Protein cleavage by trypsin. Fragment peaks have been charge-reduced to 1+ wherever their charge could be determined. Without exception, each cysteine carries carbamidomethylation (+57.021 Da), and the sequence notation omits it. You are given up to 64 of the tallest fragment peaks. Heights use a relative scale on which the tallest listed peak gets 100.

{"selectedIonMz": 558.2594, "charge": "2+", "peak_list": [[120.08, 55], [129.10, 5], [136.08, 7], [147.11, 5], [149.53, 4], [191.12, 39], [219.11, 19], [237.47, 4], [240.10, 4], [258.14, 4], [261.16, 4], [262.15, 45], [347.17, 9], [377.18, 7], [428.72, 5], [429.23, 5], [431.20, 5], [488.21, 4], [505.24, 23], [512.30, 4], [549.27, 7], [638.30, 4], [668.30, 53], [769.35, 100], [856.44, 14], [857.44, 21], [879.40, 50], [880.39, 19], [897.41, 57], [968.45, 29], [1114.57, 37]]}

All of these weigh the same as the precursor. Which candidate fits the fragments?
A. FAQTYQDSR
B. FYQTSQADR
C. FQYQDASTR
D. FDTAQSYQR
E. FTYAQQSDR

A fits best. The matched b and y ions number 9 for A, 1 for B, 2 for C, 1 for D and 3 for E.

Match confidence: 99%
Fragment annotation: 120.08 F immonium, 136.08 Y immonium, 191.12 a2, 219.11 b2, 262.15 y2, 347.17 b3, 377.18 y3, 431.20 b4-NH3, 488.21 y4-NH3, 505.24 y4, 668.30 y5, 769.35 y6, 879.40 y7-H2O, 880.39 y7-NH3, 897.41 y7, 968.45 y8